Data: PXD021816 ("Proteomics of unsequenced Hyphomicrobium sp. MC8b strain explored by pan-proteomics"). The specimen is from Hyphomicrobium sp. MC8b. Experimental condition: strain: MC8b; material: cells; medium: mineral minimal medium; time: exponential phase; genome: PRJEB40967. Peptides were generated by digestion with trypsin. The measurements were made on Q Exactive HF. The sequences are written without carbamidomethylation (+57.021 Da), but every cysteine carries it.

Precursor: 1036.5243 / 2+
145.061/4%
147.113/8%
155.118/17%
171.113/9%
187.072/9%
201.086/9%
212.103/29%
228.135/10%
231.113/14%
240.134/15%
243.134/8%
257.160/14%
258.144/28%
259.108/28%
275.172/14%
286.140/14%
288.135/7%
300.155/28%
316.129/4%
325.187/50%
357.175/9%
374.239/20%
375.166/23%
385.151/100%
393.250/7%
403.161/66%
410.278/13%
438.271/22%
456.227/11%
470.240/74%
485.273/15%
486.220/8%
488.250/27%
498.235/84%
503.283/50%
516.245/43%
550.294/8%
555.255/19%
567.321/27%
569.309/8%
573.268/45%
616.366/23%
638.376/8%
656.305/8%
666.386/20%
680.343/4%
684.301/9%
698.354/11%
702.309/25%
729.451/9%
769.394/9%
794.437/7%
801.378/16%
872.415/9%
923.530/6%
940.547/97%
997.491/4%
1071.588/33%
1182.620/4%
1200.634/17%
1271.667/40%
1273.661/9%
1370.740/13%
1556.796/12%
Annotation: int(GS) = 145.061, y1 = 147.113, int(IG) = 171.113, int(GE) = 187.072, int(AE) = 201.086, int(PN) = 212.103, int(NL) = 228.135, a2 = 231.113, int(IE) = 243.134, y2-H2O = 257.160, y2-NH3 = 258.144, b2 = 259.108, y2 = 275.172, int(GEV) = 286.140, a3 = 288.135, int(IGE) = 300.155, b3 = 316.129, int(PNL) = 325.187, int(EVQ) = 357.175, y3 = 374.239, a4 = 375.166, b4-H2O = 385.151, b4 = 403.161, int(PNLI) = 438.271, int(MPNL) = 456.227, y4-H2O = 485.273, a5 = 488.250, b5-H2O = 498.235, y4 = 503.283, b5 = 516.245, b6-H2O = 555.255, b6 = 573.268, y5 = 616.366, int(PNLIEV) = 666.386, b7-H2O = 684.301, b7 = 702.309, y6 = 729.451, b8 = 801.378, b9 = 872.415, y8 = 940.547, y9 = 1071.588, y10-H2O = 1182.620, y10 = 1200.634, y11 = 1271.667, y12 = 1370.740, y14 = 1556.796
Call: (pyro)-QFGSIGEVAEMPNLIEVQK - almost certain
Modifications: cyclisation to pyroglutamate on the N-terminus; Chemical formula: C92H146N22O30S; Monoisotopic mass: 2071.0296 Da; Bond coverage: 16 of 18; Source protein: DNA-directed RNA polymerase subunit beta (rpoB, N0BCF3); Location: 14-32; Neutral mass: 2071.034 Da; Order taken from the database: Q1-F2, P12-N13